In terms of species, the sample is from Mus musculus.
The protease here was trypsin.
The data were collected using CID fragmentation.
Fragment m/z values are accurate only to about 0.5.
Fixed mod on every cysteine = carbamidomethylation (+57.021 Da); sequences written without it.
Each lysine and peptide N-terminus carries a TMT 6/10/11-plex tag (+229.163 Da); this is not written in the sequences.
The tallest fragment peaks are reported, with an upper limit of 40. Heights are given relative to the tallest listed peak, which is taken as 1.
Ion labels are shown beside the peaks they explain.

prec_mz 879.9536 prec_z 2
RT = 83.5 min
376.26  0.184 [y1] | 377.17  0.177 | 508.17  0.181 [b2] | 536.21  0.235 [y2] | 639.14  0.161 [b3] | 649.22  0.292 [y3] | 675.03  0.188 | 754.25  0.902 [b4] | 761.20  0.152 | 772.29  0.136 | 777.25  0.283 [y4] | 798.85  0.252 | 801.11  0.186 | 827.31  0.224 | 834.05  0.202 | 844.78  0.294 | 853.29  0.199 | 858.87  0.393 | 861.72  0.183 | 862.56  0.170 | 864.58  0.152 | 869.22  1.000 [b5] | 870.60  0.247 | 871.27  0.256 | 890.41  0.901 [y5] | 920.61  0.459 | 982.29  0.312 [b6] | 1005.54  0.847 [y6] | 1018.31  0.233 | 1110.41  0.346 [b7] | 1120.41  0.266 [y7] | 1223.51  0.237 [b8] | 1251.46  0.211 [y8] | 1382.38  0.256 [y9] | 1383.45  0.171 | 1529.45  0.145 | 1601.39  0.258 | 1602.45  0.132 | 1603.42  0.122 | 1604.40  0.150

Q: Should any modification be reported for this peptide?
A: The answer is no.

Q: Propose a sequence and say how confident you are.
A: FMMDDIQLCK
Confidence: confident